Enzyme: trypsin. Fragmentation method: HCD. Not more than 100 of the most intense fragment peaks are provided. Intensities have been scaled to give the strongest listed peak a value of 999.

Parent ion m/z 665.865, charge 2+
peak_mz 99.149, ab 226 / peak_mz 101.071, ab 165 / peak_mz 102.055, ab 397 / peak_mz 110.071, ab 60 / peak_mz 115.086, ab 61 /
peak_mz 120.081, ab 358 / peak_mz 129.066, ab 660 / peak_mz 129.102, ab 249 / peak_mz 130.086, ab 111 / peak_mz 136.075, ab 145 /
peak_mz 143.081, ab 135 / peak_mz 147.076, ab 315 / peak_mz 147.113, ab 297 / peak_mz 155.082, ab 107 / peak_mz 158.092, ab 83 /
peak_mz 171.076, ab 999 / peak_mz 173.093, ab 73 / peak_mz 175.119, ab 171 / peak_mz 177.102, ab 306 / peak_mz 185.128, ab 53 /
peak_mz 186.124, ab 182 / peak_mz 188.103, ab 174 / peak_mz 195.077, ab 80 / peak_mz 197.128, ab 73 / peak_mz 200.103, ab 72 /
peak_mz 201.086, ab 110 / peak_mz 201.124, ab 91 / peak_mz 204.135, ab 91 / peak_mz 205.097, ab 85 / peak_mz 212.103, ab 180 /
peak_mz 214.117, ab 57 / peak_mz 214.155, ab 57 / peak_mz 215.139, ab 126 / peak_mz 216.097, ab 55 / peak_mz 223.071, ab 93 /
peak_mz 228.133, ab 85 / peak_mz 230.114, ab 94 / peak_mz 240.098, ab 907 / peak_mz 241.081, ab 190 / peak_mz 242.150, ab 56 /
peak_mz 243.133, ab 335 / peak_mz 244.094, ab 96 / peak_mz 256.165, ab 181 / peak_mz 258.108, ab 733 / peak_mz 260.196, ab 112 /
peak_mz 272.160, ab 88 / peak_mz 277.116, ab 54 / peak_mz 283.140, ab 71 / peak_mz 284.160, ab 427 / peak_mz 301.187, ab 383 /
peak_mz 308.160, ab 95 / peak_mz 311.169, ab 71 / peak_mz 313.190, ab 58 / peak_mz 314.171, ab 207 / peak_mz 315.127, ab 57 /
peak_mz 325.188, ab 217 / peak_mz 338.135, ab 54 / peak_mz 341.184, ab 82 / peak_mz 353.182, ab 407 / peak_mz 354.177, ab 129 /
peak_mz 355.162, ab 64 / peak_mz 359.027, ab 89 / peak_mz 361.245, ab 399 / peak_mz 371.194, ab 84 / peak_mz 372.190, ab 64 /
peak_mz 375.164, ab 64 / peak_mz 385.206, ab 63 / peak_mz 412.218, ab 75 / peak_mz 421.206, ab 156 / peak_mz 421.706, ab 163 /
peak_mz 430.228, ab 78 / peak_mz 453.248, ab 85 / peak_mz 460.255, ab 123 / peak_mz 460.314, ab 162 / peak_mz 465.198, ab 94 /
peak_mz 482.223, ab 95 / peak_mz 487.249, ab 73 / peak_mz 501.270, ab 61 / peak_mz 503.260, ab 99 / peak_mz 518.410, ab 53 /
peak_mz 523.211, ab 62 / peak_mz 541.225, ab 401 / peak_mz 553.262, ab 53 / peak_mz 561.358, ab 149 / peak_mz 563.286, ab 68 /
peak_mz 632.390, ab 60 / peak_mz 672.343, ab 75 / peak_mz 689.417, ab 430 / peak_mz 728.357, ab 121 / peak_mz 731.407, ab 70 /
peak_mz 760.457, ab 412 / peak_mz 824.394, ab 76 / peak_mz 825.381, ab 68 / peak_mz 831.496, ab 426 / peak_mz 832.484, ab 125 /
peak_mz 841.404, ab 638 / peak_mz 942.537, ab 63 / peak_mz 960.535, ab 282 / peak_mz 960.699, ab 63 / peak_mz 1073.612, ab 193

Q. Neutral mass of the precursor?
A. 1329.715 Da, which is the difference m/z − 1.00728 multiplied by 2.

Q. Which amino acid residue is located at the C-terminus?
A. It is lysine (K).

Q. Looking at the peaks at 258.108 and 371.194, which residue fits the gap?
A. Difference 113.086, in line with leucine or isoleucine (L/I) (residue mass 113.084).

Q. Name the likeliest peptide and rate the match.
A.
1. EQLEAAGATVTLK | 0.99

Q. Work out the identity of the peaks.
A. 101.071: imm(Q) | 102.055: a1 | 129.102: y1-H2O | 130.086: y1-NH3 | 147.113: y1 | 200.103: internal-AAG | 230.114: a2 | 240.098: b2-H2O | 241.081: b2-NH3 | 258.108: b2 | 260.196: y2 | 272.160: internal-ATV | 314.171: internal-LEA | 353.182: b3-H2O | 361.245: y3 | 371.194: b3 | 385.206: internal-LEAA | 460.314: y4 | 482.223: b4-H2O | 553.262: b5-H2O | 561.358: y5 | 632.390: y6 | 689.417: y7 | 760.457: y8 | 831.496: y9 | 942.537: y10-H2O | 960.535: y10 | 1073.612: y11

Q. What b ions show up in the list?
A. b2 and b3.

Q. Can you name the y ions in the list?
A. y1, y2, y3, y4, y5, y6, y7, y8, y9, y10 and y11.

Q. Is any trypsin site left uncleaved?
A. Count: 0.